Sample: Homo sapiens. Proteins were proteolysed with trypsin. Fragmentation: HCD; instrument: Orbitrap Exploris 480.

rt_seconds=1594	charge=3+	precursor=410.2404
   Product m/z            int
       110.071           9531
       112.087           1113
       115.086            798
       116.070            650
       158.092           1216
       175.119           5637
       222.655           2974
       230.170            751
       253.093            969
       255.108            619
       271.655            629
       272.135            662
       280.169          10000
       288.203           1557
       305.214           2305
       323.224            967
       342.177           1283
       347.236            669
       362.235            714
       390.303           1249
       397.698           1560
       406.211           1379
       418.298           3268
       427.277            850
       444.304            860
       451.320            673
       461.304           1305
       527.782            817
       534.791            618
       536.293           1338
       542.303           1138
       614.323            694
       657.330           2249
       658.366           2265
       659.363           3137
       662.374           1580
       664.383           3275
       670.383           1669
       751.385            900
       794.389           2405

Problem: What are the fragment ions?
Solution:
m/z 175.119: y1
m/z 288.203: y2
m/z 444.304: y3
m/z 222.655: y3(2+)
m/z 280.169: y4(2+)
m/z 406.211: y6(2+)
m/z 418.298: b1
m/z 670.383: b3
m/z 158.092: y1-NH3
m/z 427.277: y3-NH3
m/z 542.303: y4-NH3
m/z 271.655: y4-NH3(2+)
m/z 657.330: y5-NH3
m/z 794.389: y6-NH3
m/z 397.698: y6-NH3(2+)
m/z 390.303: a1
m/z 253.093: HD internal
m/z 272.135: N(deam)R internal
m/z 110.071: imm(H)
m/z 112.087: imm(R-NH3)
m/z 305.214: whole tag

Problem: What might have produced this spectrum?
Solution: (tmtpro)-IHDN(deam)RIR [99%]

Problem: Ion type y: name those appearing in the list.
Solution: y1, y2, y3, y4 and y6.

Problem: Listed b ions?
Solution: b1 and b3.

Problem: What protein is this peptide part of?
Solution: Biglycan (BGN, P21810), residues 166 to 172.